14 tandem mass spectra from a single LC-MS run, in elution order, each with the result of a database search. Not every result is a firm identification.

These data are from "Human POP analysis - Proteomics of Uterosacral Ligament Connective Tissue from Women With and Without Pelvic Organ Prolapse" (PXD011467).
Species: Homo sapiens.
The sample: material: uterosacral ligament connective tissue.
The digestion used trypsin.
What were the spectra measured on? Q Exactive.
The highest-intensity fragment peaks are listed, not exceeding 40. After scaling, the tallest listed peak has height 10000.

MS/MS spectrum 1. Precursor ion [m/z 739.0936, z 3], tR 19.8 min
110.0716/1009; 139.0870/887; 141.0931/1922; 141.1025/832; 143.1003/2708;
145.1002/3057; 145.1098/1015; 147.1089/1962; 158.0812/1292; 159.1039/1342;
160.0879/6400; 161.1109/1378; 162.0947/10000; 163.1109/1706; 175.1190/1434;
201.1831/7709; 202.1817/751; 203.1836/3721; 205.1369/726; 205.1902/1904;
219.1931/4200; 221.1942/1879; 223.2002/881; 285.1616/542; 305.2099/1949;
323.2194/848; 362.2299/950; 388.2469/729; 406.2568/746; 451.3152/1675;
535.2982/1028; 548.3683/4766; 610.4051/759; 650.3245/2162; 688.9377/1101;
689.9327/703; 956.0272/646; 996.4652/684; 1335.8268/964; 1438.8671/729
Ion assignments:
  451.3152 y1
  548.3683 y2
  610.4051 y6^2
  406.2568 b1
  535.2982 b2
  650.3245 b3
  996.4652 b7
  305.2099 whole tag
Peptide matches:
- (itraq8)-TEN(deam)STSAPAAK(itraq8)PK(itraq8): 85%
- other: 15%
Precursor error: -1.5 ppm | Matched intensity: 17% | Bond coverage: 6 of 12 | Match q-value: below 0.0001

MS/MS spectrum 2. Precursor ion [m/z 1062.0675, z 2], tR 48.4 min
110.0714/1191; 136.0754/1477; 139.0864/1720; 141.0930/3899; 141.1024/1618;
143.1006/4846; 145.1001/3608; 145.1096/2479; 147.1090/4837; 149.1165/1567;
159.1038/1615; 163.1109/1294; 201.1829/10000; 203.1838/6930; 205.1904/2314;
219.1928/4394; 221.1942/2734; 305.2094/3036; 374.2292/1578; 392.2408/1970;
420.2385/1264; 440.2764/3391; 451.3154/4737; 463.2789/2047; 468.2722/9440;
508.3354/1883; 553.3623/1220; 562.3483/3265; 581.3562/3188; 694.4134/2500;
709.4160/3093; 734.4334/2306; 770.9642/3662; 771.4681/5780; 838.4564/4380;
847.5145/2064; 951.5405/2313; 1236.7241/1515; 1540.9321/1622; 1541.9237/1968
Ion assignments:
  451.3154 y1
  468.2722 b1
  581.3562 b2
  709.4160 b3
  838.4564 b4
  951.5405 b5
  562.3483 y2-17
  440.2764 a1
  553.3623 a2
  136.0754 immonium Y
  305.2094 whole tag
Peptide matches:
- (itraq8)-YLQEIYNSNNQK(itraq8) as its M+1 isotope: 60%
- (itraq8)-YLQEIYN(deam)SNNQK(itraq8): 10%
- (itraq8)-YLQEIYNSNNQ(deam)K(itraq8): 5%
- (itraq8)-YLQEIYNSN(deam)NQK(itraq8): 5%
- other: 20%

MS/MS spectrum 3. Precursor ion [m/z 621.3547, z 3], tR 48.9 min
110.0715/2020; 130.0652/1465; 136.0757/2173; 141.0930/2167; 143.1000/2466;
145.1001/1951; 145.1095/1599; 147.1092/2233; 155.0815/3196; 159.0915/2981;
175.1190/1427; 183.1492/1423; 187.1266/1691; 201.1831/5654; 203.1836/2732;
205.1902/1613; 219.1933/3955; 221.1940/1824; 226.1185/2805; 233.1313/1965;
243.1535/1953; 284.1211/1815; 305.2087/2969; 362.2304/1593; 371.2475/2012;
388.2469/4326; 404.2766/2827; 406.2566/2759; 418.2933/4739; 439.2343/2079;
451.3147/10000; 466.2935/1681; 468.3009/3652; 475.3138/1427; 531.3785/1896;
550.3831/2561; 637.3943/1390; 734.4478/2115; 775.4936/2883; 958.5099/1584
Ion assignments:
  451.3147 y1
  637.3943 y2
  734.4478 y3
  406.2566 b1
  475.3138 a2
  159.0915 immonium W
Peptide matches:
- (itraq8)-TPPPFPGEPWK(itraq8) as its M+1 isotope: 50%
- other: 50%

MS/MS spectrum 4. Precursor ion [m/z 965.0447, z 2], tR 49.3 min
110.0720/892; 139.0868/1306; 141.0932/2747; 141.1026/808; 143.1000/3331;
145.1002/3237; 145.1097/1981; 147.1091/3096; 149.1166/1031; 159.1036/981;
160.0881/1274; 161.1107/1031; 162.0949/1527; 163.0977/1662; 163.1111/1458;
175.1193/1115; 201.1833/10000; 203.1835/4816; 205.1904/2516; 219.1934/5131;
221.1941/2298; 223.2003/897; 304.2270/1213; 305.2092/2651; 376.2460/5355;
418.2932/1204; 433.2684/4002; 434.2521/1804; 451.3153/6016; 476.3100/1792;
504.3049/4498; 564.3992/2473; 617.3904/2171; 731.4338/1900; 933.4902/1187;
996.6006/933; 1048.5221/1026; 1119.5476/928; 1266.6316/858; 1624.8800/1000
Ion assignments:
  451.3153 y1
  564.3992 y2
  996.6006 y6
  376.2460 b1
  433.2684 b2
  504.3049 b3
  617.3904 b4
  731.4338 b5
  933.4902 b7
  1048.5221 b8
  1119.5476 b9
  1266.6316 b10
  476.3100 a3
  305.2092 whole tag
Peptide matches:
- (itraq8)-AGALNSN(deam)DAFVLK(itraq8): 98%
Precursor error: -4.1 ppm | Matched intensity: 38% | Bond coverage: 11 of 12 | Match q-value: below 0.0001

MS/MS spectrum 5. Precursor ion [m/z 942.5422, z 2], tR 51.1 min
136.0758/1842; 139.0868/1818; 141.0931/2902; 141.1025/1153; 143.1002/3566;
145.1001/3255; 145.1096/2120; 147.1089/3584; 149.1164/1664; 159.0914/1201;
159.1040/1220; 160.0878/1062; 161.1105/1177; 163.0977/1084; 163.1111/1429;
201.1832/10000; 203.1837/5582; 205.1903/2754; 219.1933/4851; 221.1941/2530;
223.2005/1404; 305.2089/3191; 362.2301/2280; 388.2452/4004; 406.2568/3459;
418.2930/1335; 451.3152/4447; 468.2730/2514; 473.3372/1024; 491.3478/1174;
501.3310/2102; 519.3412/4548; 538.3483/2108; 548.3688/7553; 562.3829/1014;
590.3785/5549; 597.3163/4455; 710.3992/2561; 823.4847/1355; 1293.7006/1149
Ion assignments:
  451.3152 y1
  538.3483 y2
  1293.7006 y8
  406.2568 b1
  519.3412 b2
  590.3785 b3
  501.3310 b2-18
  491.3478 a2
  562.3829 a3
  159.0914 immonium W
  305.2089 whole tag
Peptide matches:
- (itraq8)-TLAPTWEELSK(itraq8) as its M+1 isotope: 99%
Matched intensity: 27% | Bond coverage: 5 of 10 | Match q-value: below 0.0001

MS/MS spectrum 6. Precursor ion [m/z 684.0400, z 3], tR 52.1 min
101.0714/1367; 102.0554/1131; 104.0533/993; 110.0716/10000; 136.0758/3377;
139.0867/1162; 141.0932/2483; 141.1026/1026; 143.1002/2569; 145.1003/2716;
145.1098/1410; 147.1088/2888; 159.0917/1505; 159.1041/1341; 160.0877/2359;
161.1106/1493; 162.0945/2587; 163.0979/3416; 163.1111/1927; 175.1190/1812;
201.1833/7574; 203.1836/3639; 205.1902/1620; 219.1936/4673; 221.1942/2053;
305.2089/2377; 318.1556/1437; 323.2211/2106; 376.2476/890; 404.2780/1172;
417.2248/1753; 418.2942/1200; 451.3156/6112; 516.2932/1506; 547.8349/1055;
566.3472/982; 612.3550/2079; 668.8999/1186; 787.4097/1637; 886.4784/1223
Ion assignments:
  175.1190 y1
  404.2780 b1
  101.0714 immonium Q
  159.0917 immonium W
Peptide matches:
- (itraq8)-VSTLQNQRSQRSWR: 15%
- (itraq8)-ADLTEYLSTHYK(itraq8) as its M+1 isotope: 10%
- other: 75%

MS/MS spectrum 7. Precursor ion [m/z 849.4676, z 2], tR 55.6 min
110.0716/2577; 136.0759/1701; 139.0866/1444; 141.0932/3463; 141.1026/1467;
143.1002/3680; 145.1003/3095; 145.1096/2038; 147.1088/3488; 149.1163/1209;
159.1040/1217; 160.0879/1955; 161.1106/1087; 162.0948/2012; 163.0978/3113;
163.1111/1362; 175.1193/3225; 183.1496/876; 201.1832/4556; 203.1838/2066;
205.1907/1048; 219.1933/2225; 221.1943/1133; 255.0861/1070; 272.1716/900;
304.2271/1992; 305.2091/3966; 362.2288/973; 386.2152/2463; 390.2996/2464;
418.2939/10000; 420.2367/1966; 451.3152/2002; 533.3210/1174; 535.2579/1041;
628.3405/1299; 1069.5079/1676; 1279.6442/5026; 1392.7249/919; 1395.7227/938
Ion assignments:
  175.1193 y1
  272.1716 y2
  386.2152 y3
  1069.5079 y9
  535.2579 y9^2
  1279.6442 y11
  418.2939 b1
  390.2996 a1
Peptide matches:
- (itraq8)-IPLPPSWTDNPR as its M+1 isotope: 80%
- other: 20%

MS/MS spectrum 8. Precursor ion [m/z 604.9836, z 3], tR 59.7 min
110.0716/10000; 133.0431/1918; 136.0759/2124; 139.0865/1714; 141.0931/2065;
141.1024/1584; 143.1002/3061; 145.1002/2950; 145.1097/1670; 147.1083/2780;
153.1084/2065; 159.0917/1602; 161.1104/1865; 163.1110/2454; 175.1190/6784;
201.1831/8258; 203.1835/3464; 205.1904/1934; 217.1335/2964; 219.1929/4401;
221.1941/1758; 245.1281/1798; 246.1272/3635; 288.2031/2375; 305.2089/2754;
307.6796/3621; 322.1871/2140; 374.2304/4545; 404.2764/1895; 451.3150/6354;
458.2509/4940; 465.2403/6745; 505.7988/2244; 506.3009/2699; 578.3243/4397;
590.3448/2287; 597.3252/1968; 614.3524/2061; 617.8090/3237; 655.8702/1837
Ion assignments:
  175.1190 y1
  458.2509 y3
  614.3524 y4
  307.6796 y4^2
  617.8090 y9^2
  465.2403 b1
  578.3243 b2
  597.3252 y4-17
  133.0431 immonium C(cam)
  159.0917 immonium W
Peptide matches:
- (itraq8)-C(cam)LPFFNDRPWR as its M+1 isotope: 99%
Matched intensity: 29% | Bond coverage: 5 of 10 | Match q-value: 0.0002

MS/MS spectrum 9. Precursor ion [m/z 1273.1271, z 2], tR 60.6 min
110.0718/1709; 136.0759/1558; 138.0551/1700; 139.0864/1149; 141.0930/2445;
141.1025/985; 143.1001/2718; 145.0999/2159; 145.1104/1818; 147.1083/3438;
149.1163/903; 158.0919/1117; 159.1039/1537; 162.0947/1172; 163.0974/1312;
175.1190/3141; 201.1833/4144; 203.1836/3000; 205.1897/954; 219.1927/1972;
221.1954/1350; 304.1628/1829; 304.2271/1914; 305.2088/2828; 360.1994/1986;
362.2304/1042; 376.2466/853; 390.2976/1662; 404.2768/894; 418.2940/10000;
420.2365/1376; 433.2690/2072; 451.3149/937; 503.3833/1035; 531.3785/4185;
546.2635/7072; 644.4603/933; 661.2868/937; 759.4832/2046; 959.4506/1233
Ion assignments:
  175.1190 y1
  360.1994 y3
  546.2635 y5
  661.2868 y6
  959.4506 y9
  418.2940 b1
  531.3785 b2
  644.4603 b3
  759.4832 b4
  158.0919 y1-17
  390.2976 a1
  503.3833 a2
  136.0759 immonium Y
  305.2088 whole tag
Peptide matches:
- (itraq8)-LLIDEYYNEEGLQN(deam)GEGQR: 99%
Precursor error: +4.3 ppm | Matched intensity: 47% | Bond coverage: 9 of 18 | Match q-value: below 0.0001

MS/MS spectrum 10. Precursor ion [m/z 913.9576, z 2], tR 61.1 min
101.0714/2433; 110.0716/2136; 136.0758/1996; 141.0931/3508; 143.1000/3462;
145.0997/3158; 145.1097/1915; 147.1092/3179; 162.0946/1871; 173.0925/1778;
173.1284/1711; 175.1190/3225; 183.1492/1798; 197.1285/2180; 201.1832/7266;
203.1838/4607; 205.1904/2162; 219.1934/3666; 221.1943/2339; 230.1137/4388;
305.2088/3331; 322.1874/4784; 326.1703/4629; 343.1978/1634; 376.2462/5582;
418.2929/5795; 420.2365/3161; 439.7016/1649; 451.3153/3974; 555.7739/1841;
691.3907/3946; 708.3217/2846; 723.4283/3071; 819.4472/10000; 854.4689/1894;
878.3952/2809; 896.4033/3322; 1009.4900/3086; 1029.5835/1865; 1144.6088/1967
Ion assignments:
  376.2462 b1
  708.3217 b4
  896.4033 b6
  1009.4900 b7
  878.3952 b6-18
  101.0714 immonium Q
Peptide matches:
- (itraq8)-AC(cam)GDSTLTQITAGLD: 65%
- other: 35%

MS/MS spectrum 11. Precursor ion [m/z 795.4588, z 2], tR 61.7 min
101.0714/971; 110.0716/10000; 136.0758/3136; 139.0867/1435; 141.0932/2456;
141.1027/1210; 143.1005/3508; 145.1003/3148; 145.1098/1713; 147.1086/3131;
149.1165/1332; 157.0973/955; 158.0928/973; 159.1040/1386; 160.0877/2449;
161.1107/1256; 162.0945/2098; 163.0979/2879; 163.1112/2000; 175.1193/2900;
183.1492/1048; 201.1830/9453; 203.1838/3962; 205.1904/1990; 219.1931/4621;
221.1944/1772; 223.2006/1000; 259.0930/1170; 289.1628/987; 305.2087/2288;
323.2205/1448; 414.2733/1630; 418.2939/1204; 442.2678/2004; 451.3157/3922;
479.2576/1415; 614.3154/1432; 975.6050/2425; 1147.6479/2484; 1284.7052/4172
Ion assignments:
  175.1193 y1
  289.1628 y3
  975.6050 y9
  1147.6479 y11
  442.2678 b1
  614.3154 b3
  158.0928 y1-17
  479.2576 b6-18^2
  414.2733 a1
  110.0716 immonium H
Peptide matches:
- (itraq8)-HGDIFTILVGGR as its M+1 isotope: 60%
- other: 40%

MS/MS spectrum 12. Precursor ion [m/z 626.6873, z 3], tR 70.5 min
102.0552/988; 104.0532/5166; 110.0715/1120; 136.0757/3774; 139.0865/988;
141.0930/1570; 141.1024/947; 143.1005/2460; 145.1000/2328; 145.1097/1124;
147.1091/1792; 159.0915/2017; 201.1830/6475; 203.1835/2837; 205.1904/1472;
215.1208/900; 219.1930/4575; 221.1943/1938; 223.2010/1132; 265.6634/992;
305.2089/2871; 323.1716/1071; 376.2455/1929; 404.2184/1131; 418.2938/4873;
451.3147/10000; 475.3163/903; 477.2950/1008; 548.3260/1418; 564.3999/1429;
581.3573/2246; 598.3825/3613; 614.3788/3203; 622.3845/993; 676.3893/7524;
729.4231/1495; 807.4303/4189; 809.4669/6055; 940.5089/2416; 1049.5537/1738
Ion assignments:
  451.3147 y1
  598.3825 y2
  729.4231 y3
  376.2455 b1
  477.2950 b2
  548.3260 b3
  676.3893 b4
  807.4303 b5
  1049.5537 b7
  581.3573 y2-17
  940.5089 y5-17
  102.0552 immonium E
  104.0532 immonium M
  305.2089 whole tag
Peptide matches:
- (itraq8)-ATAQMLEVMFK(itraq8) as its M+1 isotope: 99%
Matched intensity: 45% | Bond coverage: 9 of 10 | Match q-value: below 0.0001

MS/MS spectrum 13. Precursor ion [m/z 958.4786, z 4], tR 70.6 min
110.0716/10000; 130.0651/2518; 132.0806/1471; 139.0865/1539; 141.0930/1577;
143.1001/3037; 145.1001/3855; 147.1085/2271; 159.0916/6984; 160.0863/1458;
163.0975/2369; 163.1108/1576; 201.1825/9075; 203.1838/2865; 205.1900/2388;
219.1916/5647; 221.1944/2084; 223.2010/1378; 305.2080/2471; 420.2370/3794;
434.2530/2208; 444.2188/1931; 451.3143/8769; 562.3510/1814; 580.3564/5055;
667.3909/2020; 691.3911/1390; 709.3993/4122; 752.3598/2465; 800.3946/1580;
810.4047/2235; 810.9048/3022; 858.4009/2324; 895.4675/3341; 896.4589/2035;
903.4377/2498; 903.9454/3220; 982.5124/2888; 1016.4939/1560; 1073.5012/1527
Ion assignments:
  451.3143 y1
  580.3564 y2
  709.3993 y3
  895.4675 y4
  982.5124 y5
  420.2370 b1
  800.3946 b4
  444.2188 b5^2
  1073.5012 b6
  810.4047 b11^2
  903.4377 b12^2
  562.3510 y2-18
  691.3911 y3-18
  110.0716 immonium H
  159.0916 immonium W
  305.2080 whole tag
  810.9048 b11^2 M+1
  903.9454 b12^2 M+1
Peptide matches:
- (itraq8)-DGWHSWPIAHQWPQGPSAVDAAFSWEEK(itraq8) as its M+3 isotope: 85%
- other: 15%
Matched intensity: 54% | Bond coverage: 11 of 27 | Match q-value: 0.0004

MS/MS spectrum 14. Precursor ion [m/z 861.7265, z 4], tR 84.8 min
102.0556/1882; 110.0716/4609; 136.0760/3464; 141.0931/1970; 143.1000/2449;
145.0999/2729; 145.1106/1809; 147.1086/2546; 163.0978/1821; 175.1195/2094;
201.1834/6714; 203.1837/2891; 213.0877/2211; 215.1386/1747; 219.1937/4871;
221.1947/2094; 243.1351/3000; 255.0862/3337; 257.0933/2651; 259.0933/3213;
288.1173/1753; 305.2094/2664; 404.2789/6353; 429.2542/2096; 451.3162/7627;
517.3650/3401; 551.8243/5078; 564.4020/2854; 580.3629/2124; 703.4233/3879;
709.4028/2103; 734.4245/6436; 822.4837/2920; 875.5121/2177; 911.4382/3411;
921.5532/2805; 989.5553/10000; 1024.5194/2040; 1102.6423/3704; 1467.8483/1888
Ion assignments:
  451.3162 y1
  580.3629 y2
  709.4028 y3
  822.4837 y4
  921.5532 y5
  1467.8483 y11
  734.4245 y11^2
  404.2789 b1
  517.3650 b2
  703.4233 b4
  875.5121 b6
  989.5553 b7
  1102.6423 b8
  215.1386 int(TL)
  243.1351 int(LE)
  259.0933 int(EE)
  288.1173 int(GET)
  102.0556 immonium E
  110.0716 immonium H
  305.2094 whole tag
Peptide matches:
- (itraq8)-VLGETANILETGETLEPAGAHLVLEEK(itraq8) as its M+2 isotope: 90%
Matched intensity: 56% | Bond coverage: 12 of 26 | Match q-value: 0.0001